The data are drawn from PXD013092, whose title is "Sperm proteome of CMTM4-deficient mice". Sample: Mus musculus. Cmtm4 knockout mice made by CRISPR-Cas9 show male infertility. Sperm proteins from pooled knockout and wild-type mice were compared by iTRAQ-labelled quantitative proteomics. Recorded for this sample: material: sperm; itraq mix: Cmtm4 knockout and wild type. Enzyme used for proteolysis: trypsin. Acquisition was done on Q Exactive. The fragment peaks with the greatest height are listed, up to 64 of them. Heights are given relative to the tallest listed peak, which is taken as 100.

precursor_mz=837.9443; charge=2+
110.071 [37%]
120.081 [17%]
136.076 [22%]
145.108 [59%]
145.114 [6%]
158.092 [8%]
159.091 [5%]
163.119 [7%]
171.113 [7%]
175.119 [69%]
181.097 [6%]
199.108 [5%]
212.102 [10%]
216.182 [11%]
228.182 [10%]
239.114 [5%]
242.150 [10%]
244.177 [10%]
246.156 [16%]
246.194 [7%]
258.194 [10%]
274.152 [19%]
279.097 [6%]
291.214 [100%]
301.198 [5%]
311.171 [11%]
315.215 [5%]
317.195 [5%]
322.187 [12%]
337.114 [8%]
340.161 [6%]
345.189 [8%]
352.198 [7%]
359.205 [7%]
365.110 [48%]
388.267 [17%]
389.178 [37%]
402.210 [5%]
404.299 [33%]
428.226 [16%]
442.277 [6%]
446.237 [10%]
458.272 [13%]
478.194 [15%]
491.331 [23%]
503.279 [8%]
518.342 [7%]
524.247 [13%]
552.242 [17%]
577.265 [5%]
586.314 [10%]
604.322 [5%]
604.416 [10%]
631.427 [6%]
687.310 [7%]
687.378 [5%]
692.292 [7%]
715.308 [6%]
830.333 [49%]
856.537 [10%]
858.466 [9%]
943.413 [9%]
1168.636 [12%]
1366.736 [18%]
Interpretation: (itraq4)-EDYYDIQLSIK(itraq4)
Match confidence: 0.99
Could also be: none found
Modified residues: an iTRAQ 4-plex tag on the N-terminus and an iTRAQ 4-plex tag on K11
Elemental formula: C71[13C]6H119N15[15N]2O24
Monoisotopic mass: 1673.8756 Da
Precursor error: -0.9 ppm
Bonds covered: 10 of 10
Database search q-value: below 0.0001
Protein: Ubiquitin carboxyl-terminal hydrolase 7 (Usp7, Q6A4J8)
Protein positions: 346-356
Organism: Mus musculus
Marked peaks: 136.08 Y immonium, 145.11 intact tag, 246.16 a1, 274.15 b1, 291.21 y1, 389.18 b2, 404.30 y2, 491.33 y3, 524.25 a3, 552.24 b3, 604.42 y4, 687.31 a4, 715.31 b4, 830.33 b5, 943.41 b6